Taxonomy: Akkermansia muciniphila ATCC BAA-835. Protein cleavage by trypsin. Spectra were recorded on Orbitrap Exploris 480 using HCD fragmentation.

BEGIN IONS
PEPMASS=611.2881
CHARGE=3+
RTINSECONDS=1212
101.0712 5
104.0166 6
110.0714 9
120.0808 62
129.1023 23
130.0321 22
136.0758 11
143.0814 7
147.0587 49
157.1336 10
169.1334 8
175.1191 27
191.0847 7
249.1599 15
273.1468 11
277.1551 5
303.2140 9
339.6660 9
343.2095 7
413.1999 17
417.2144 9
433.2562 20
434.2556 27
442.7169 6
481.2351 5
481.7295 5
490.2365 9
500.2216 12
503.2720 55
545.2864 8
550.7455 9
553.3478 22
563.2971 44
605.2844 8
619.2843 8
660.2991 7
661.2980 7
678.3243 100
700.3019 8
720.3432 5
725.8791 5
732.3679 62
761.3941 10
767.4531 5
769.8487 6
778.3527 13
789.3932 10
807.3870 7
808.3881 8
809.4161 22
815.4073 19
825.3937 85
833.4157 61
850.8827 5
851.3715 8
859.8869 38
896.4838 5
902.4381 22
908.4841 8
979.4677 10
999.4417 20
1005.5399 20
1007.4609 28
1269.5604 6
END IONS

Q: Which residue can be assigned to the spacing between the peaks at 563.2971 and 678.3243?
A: Delta = 115.0272; match: aspartate (D) (residue mass 115.0269).

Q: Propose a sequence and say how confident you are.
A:
1. IYRPSDTC[Propionamide]FDEMKR (prob. 0.90)

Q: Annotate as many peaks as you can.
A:
175.1191,y1 +R
303.2140,y2 +K
434.2556,y3 +M
563.2971,y4 +E
678.3243,y5 +D
339.6660,y5++
825.3937,y6 +F
413.1999,y6++
999.4417,y7 +C[Propionamide]
500.2216,y7++
550.7455,y8++ +T
700.3019,y11++ +PSD
778.3527,y12++ +R
859.8869,y13++ +Y
277.1551,b2 +IY
433.2562,b3 +R
732.3679,b6 +PSD
833.4157,b7 +T
417.2144,b7++
1007.4609,b8 +C[Propionamide]
1269.5604,b10 +FD
545.2864,y4-H2O
273.1468,y4-H2O++
661.2980,y5-NH3
807.3870,y6-H2O
850.8827,y13-H2O++
851.3715,y13-NH3++
815.4073,b7-H2O
249.1599,a2
979.4677,a8
605.2844,p-H2O+++
120.0808,imm(F)
136.0758,imm(Y)

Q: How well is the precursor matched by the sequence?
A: The computed m/z is 611.2870; the error is therefore +1.7 ppm.

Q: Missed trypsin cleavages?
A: Missed sites: 1, after K13.